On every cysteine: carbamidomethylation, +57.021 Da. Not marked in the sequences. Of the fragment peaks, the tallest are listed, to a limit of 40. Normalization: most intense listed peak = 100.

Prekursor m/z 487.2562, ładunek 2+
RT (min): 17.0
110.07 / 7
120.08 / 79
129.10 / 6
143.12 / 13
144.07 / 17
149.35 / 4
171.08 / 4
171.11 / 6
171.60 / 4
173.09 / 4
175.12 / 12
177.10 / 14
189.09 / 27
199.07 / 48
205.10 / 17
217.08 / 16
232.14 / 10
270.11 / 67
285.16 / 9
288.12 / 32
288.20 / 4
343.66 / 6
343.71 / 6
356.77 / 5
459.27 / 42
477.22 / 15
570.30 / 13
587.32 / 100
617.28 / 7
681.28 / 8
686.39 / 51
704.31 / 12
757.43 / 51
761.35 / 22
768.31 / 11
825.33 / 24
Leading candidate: DTAVQGNIR
How sure: 99%
Matched intensity: 63%
Peaks accounted for: internal AV-CO (143.12), internal AV (171.11), internal TA (173.09), y1 (175.12), a2 (189.09), b2-H2O (199.07), b2 (217.08), b3-H2O (270.11), b3 (288.12), y2 (288.20), y4 (459.27), y5-NH3 (570.30), y5 (587.32), y6 (686.39), y7 (757.43)

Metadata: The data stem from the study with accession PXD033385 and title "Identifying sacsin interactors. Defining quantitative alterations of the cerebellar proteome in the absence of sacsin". Species listed for the study: Homo sapiens and Mus musculus. Sample details: strain: C57BL/6; material: cerebellum; genotype: wild type; extract: whole tissue lysate (8 M urea); method: Orbitrap Exploris 480. Protein digestion was performed with trypsin. Fragmentation technique: HCD.